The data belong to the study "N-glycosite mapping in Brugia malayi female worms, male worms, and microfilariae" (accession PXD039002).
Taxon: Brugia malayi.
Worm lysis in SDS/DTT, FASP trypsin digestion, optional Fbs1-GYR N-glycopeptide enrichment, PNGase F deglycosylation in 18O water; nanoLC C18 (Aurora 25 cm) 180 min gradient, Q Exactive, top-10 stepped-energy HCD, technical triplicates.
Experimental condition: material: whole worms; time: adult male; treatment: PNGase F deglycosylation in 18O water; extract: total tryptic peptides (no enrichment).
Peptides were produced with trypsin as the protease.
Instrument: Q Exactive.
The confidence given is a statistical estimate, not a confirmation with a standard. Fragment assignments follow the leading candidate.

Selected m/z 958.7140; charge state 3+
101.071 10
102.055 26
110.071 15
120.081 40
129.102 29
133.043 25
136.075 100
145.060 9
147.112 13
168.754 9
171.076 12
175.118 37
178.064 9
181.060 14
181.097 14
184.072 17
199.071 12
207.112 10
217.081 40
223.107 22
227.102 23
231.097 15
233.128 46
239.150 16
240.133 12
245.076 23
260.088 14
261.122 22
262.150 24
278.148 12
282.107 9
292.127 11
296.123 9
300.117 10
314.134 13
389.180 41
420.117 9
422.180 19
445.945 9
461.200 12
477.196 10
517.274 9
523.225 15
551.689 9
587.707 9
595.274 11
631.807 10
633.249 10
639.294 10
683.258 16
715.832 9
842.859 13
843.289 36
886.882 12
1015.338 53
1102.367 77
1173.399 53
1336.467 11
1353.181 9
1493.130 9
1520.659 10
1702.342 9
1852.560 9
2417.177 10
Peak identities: {"175.118": "y1 +R", "262.150": "y2 +S", "422.180": "y3 +C[Carbamidomethyl]", "523.225": "y4 +T", "683.258": "y5 +C[Carbamidomethyl]", "843.289": "y6 +C[Carbamidomethyl]", "1015.338": "y8 +GD", "1102.367": "y9 +S", "551.689": "y9(2+)", "1173.399": "y10 +A", "1336.467": "y11 +Y", "245.076": "b2 +DE", "633.249": "b5 +PYQ", "886.882": "b15(2+)", "1520.659": "b13-H2O", "842.859": "b14-NH3(2+)", "217.081": "a2", "314.134": "a3", "145.060": "internal SG", "227.102": "internal EP", "231.097": "internal TE", "233.128": "internal PY-CO", "260.088": "internal SGD", "261.122": "internal PY", "292.127": "internal YQ", "389.180": "internal PYQ", "420.117": "internal SGDC[Carbamidomethyl]", "461.200": "internal PESF", "517.274": "internal PYQK", "101.071": "imm. Q", "102.055": "imm. E", "120.081": "imm. F", "133.043": "imm. C(cam)", "136.075": "imm. Y"}
Putative peptide: DEPYQKPESFTESYASGDC[Carbamidomethyl]C[Carbamidomethyl]TC[Carbamidomethyl]SR - almost certain
Explained intensity: 71%
Backbone bonds with an ion: 12 of 23
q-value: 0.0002
Measured neutral mass: 2873.120 Da